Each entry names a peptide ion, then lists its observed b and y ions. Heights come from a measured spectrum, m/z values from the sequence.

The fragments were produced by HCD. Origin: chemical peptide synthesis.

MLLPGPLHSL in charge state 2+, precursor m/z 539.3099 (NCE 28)
245.132 66 b2
356.193 5 y3
358.216 14 b3
360.706 29 y7++
417.248 15 y8++
566.330 5 y5
623.351 7 y6
720.404 100 y7
833.488 12 y8
946.572 1 y9

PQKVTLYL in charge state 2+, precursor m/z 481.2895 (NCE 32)
132.102 69 y1
226.119 61 b2
295.165 100 y2
354.214 39 b3
415.742 10 b7++
453.282 38 b4
554.330 21 b5
667.414 53 b6
736.460 17 y6
830.477 30 b7

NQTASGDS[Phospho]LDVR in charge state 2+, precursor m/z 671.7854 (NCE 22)
175.119 11 y1
243.109 90 b2
274.187 28 y2
344.156 21 b3
389.214 11 y3
415.194 9 b4
502.226 7 b5
502.298 5 y4
669.297 5 y5
841.345 31 y7
928.377 70 y8
999.414 57 y9
1069.383 7 b10
1100.462 100 y10